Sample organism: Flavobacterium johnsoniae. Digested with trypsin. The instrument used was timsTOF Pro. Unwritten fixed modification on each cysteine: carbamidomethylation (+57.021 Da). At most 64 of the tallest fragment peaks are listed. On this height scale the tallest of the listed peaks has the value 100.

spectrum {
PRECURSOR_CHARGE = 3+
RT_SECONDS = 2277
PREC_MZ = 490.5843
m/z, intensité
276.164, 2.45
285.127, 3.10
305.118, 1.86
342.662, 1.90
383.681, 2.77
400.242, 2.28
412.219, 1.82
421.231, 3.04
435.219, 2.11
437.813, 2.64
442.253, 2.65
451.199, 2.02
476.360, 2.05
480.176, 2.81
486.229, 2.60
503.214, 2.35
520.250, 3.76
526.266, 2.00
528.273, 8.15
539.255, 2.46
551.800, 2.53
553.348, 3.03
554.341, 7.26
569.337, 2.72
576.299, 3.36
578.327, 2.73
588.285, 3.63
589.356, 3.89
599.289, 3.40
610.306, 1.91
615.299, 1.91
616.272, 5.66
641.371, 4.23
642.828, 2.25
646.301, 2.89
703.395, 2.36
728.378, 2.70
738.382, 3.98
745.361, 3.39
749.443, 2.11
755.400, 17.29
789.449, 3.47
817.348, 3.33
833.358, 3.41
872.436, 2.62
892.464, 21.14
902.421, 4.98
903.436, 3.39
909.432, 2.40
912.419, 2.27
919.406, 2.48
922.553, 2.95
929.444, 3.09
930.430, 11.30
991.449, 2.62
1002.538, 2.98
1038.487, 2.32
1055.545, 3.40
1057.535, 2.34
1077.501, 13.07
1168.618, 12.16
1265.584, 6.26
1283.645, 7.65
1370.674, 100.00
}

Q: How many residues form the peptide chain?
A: The peptide has 12 residues.

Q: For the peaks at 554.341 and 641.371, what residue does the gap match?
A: The gap comes to 87.030. The residue that fits is serine (S), residue mass 87.032.

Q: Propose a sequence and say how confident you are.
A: VSDLYHNSLFFK, high

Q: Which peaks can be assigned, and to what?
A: 554.341 y4 | 641.371 y5 | 755.400 y6 | 892.464 y7 | 1055.545 y8 | 528.273 y8(2+) | 1168.618 y9 | 1283.645 y10 | 1370.674 y11 | 738.382 y6-NH3 | 1038.487 y8-NH3 | 576.299 y9-NH3(2+)